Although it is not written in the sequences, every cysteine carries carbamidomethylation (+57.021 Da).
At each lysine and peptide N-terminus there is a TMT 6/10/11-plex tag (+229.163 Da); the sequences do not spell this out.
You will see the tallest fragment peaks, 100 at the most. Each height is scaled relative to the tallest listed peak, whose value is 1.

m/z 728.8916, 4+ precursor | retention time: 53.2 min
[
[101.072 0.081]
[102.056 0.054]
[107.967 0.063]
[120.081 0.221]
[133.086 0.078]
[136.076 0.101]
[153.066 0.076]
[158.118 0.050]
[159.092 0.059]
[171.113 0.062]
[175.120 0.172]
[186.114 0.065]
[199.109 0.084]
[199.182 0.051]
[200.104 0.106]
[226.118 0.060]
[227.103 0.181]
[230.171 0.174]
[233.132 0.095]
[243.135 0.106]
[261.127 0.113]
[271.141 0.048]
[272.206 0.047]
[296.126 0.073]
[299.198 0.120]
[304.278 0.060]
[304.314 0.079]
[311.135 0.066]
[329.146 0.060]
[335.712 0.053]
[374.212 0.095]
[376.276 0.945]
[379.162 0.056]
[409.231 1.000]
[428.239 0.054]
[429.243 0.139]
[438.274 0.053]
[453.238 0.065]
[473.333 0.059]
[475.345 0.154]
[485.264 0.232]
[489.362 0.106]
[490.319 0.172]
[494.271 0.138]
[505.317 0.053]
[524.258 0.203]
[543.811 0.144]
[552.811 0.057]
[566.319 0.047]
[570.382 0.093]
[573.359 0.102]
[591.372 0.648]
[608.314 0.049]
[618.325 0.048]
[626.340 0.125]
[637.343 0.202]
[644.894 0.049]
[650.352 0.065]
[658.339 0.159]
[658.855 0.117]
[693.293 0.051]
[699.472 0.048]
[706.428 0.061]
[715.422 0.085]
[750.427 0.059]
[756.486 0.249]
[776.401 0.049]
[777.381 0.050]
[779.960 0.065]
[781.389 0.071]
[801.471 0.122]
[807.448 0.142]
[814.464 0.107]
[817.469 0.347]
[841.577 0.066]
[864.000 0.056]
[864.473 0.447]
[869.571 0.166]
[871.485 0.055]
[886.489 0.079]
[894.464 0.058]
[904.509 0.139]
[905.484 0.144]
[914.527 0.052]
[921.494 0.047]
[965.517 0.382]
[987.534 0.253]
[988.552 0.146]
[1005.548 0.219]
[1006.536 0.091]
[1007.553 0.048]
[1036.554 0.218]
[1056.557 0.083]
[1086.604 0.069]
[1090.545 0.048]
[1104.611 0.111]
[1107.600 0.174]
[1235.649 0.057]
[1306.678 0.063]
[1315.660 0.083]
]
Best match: FITPESTVM(ox)LLEAQAATGGIIDPHR
Conf.: very strong, 99%
Next best: nothing close
Modifications: oxidation on M9; Molecular formula: C126[13C]4H211N32[15N]O40S; Monoisotopic mass: 2911.5316 Da; Intensity explained: 53%; Bonds covered: 18 of 24; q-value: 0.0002; Species: Rattus norvegicus; Observed mass: 2911.537 Da; Order not shown by the fragments: F1-I2, P4-E5, M9-E12, P23-H24
Interpreted peaks:
175.120 → y1
409.231 → y3
524.258 → y4
637.343 → y5
750.427 → y6
807.448 → y7
864.473 → y8
965.517 → y9
1036.554 → y10
1107.600 → y11
1235.649 → y12
618.325 → y12 2+
1306.678 → y13
490.319 → b2
591.372 → b3
817.469 → b5
904.509 → b6
1005.548 → b7
1104.611 → b8
573.359 → b3-H2O
886.489 → b6-H2O
987.534 → b7-H2O
1086.604 → b8-H2O
171.113 → int. GI
199.109 → int. TP
200.104 → int. AQ
227.103 → int. PE
233.132 → int. M(ox)L-CO
243.135 → int. LE
261.127 → int. M(ox)L
271.141 → int. AQA
311.135 → int. EAQ-H2O
329.146 → int. EAQ
374.212 → int. M(ox)LL
101.072 → imm Q
102.056 → imm E
120.081 → imm F
230.171 → cleaved tag

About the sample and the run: Sample species: Rattus norvegicus. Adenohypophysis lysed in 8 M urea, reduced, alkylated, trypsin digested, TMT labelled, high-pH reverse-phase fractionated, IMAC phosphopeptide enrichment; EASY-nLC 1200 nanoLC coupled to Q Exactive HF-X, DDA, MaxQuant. Recorded for this sample: material: adenohypophysis; multiplexed conditions: negative control and GnRH (gonadorelin) treated. Peptides were produced with trypsin as the protease. Fragmentation used: HCD.